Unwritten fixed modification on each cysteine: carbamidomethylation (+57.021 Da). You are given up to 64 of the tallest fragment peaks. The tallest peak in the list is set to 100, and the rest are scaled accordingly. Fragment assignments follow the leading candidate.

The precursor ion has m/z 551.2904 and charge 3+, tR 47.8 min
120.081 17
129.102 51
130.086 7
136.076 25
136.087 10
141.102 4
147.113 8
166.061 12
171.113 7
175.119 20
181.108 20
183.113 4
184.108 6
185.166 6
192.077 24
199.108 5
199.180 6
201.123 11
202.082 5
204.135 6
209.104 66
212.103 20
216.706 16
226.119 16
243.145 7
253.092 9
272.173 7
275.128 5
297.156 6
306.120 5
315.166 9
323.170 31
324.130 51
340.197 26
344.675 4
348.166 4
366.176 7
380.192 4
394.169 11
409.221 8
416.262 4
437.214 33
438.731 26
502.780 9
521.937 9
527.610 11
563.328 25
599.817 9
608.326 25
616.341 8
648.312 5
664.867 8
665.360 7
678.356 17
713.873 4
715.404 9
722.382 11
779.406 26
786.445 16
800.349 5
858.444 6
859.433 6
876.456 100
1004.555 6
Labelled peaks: no ion series assigned
Peptide: unassigned
Neutral mass: 1650.849 Da

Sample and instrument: The proteins had been digested by trypsin. Instrument: Q Exactive HF-X (fragmentation by HCD).